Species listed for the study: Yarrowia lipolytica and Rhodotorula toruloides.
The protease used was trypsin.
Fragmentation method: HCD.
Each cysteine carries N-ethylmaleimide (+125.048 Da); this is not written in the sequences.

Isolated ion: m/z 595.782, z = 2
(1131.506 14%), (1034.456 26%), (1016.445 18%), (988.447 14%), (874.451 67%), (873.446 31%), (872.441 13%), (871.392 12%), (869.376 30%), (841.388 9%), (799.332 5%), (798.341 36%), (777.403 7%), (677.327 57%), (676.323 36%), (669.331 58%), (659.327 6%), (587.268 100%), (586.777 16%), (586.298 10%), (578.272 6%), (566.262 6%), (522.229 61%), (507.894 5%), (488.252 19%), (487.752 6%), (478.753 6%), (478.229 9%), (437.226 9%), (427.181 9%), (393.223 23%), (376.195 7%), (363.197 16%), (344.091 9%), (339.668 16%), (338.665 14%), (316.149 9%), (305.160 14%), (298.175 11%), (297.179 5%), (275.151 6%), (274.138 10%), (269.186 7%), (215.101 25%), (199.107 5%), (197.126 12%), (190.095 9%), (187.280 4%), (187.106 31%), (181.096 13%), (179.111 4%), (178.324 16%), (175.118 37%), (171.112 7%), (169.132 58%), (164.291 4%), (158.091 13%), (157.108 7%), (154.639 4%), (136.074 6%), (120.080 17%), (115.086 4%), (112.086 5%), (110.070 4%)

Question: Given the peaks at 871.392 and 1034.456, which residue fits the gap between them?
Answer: Delta = 163.064; match: tyrosine (Y) (residue mass 163.063).

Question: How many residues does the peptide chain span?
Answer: Its length is 9 residues.

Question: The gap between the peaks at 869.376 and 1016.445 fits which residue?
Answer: The two peaks differ by 147.069; this matches phenylalanine (F), residue mass 147.068.

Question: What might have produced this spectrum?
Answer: RYSDFEAFR [0.99]

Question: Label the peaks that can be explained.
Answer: [(112.086, "imm R-NH3"), (120.080, "imm F"), (136.074, "imm Y"), (157.108, "y1-H2O"), (158.091, "y1-NH3"), (175.118, "y1"), (305.160, "y2-NH3"), (376.195, "y3-NH3"), (393.223, "y3"), (522.229, "b4"), (586.777, "prec-H2O^2+"), (587.268, "prec-NH3^2+"), (669.331, "y5"), (798.341, "b6"), (869.376, "b7"), (871.392, "y7"), (988.447, "a8"), (1016.445, "b8"), (1034.456, "y8")]